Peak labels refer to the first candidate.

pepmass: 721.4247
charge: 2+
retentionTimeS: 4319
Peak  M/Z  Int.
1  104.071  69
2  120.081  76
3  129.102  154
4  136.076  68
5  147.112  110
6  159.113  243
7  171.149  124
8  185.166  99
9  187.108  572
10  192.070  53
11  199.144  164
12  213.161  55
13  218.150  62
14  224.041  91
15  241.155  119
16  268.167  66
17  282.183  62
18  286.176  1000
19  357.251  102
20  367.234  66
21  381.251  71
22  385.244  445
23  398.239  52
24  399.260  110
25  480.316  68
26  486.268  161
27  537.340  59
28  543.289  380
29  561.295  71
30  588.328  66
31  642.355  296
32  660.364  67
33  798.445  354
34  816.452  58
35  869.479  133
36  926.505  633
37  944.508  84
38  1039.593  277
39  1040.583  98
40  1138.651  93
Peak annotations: y1-H2O at 129.102, y1 at 147.112, a2 at 159.113, int. VV-CO at 171.149, int. VL-CO at 185.166, b2 at 187.108, int. VV at 199.144, int. VL at 213.161, y2 at 218.150, b3-H2O at 268.167, b3 at 286.176, a4 at 357.251, b4-H2O at 367.234, b4 at 385.244, b5-H2O at 480.316, y5-H2O at 486.268, b6-H2O at 537.340, y6-H2O at 543.289, y6 at 561.295, y7-H2O at 642.355, y7 at 660.364, y9-H2O at 798.445, y9 at 816.452, y10-H2O at 869.479, y11-H2O at 926.505, y11 at 944.508, y12-H2O at 1039.593, y12-NH3 at 1040.583, y13-H2O at 1138.651
Candidate: SVVVLGAGVVGTNAAK [99%]
Error: +3.3 ppm | Organism: Desulfovibrio ferrophilus | Neutral mass: 1440.835 Da

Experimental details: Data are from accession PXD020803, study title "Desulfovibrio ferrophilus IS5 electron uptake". The sample is from Desulfovibrio ferrophilus. Recorded for this sample: strain: IS5; material: whole cells. Digestion protease: trypsin. Data acquired on Q Exactive HF.